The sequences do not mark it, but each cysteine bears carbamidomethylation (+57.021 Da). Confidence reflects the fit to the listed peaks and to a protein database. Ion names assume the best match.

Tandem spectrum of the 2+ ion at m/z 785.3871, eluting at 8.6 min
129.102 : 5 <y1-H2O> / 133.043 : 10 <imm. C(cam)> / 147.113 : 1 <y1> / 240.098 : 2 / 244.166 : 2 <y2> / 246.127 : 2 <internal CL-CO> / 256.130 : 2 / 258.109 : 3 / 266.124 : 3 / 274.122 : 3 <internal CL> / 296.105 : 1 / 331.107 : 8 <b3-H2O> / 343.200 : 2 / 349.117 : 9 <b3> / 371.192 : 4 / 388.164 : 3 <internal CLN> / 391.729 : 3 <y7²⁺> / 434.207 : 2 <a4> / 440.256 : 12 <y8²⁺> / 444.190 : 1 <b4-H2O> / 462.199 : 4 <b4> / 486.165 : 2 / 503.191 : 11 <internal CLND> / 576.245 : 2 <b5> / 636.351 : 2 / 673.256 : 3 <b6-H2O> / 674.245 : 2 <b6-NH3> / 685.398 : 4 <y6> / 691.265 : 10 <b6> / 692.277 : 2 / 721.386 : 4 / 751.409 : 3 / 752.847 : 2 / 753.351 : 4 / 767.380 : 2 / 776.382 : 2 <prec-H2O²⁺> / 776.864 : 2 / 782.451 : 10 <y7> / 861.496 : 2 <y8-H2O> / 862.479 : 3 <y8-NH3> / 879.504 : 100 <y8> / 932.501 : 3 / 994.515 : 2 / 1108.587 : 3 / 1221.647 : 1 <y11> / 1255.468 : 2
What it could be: {"STCLNDPPPSTRPK": 0.99}
Modified residues: only the fixed ones; Elemental formula: C65H108N20O23S; Calculated monoisotopic mass: 1568.7617 Da; Share of listed intensity explained: 81%; Backbone bonds with an ion: 8 of 13; Observed mass: 1568.760 Da; Order taken from the database: S1-C3, P9-R12

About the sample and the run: Proteins were subjected to digestion with trypsin. Fragmentation | HCD.